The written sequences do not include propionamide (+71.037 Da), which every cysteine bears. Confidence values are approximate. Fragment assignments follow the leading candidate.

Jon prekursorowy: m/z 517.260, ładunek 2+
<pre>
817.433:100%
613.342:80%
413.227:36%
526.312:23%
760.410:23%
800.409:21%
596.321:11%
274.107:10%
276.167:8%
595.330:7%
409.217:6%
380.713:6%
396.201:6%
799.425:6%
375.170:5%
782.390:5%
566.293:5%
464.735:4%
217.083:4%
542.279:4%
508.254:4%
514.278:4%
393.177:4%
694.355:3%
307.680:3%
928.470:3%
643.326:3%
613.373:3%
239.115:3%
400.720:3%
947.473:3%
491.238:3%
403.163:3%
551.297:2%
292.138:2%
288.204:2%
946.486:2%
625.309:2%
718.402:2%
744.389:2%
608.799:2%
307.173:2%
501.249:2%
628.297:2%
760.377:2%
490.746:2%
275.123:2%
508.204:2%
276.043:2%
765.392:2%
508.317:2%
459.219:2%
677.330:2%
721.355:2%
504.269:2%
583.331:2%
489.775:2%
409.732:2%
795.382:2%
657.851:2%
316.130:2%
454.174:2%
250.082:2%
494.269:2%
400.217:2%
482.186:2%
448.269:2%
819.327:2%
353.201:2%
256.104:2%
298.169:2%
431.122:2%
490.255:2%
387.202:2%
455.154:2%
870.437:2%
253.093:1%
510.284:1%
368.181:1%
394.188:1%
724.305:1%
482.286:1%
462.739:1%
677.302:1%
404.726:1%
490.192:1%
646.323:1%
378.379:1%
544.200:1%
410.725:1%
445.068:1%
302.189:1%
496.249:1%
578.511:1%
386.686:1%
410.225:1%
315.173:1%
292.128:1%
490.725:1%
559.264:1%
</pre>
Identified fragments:
- b2, 217.083
- int. HT, 239.115
- b3, 274.107
- y2, 276.167
- int. GFS, 292.128
- y5-18(2+), 298.169
- y5(2+), 307.173
- y6(2+), 380.713
- y3-17, 396.201
- y7-18(2+), 400.217
- b4-18, 403.163
- y7(2+), 409.217
- y3, 413.227
- y8-18(2+), 464.735
- b5-18, 490.192
- b5, 508.204
- precursor-18(2+), 508.254
- y4, 526.312
- y5-18, 595.330
- y5-17, 596.321
- y5, 613.342
- y6, 760.410
- y7-18, 799.425
- y7-17, 800.409
- y7, 817.433
- y8-18, 928.470
- y8, 946.486
Top hit: SEGFSIHTR
Reliability: 0.99
Formula: C44H68N14O15
Monoisotopic mass: 1032.4989 Da
Share of listed intensity explained: 72%
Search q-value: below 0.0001
Source protein: Proteasome subunit beta type-1 (PSMB1, P20618)
Residues: 58-66
Protein's organism: Homo sapiens
Observed mass: 1032.505 Da

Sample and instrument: The origin of the sample is Homo sapiens. Conditions of this sample: material: cerebral cortex; clinical group: chronic traumatic encephalopathy; extract: sarkosyl-insoluble fraction. The sample was digested using trypsin. Analysis was carried out on timsTOF Pro.